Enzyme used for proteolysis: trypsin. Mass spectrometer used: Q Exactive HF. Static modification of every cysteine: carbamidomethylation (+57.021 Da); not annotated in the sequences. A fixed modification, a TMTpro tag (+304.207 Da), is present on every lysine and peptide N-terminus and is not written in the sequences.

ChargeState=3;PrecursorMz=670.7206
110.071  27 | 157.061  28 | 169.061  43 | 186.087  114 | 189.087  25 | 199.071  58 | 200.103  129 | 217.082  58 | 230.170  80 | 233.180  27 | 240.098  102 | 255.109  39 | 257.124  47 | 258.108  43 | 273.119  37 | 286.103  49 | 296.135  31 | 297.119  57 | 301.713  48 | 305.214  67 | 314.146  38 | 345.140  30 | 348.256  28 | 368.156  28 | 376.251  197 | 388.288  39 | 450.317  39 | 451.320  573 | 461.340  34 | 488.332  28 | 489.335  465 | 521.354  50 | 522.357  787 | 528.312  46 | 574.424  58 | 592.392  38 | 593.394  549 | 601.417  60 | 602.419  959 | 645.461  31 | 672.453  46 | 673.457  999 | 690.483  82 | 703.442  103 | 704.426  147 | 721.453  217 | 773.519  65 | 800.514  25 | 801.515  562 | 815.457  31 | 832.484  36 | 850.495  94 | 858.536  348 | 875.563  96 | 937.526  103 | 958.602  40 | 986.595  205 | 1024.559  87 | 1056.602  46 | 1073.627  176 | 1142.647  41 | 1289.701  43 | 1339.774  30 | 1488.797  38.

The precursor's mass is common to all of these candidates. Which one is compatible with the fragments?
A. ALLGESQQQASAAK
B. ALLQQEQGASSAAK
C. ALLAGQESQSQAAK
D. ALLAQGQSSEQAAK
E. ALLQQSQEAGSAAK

Answer: D, ALLAQGQSSEQAAK. A count of matched b and y ions gives 7 for A, 8 for B, 11 for C, 17 for D and 10 for E.

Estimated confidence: almost certain
Ion assignments:
int(QG): 186.087
int(SE-CO): 189.087
int(SE-H2O): 199.071
int(AQ): 200.103
int(SE): 217.082
int(EQ-H2O): 240.098
int(GQS-H2O): 255.109
int(AQG): 257.124
int(EQ): 258.108
int(GQS): 273.119
intact tag: 305.214
int(QGQ): 314.146
int(SEQ): 345.140
a1: 348.256
b1: 376.251
y1: 451.320
a2: 461.340
b2: 489.335
y2: 522.357
a3: 574.424
y3: 593.394
b3: 602.419
a4: 645.461
b4: 673.457
y4-H2O: 703.442
y4-NH3: 704.426
y4: 721.453
a5: 773.519
b5: 801.515
y5-H2O: 832.484
y5: 850.495
b6: 858.536
y6: 937.526
a7: 958.602
b7: 986.595
y7: 1024.559
b8-NH3: 1056.602
b8: 1073.627
b9-H2O: 1142.647
b10: 1289.701
b12: 1488.797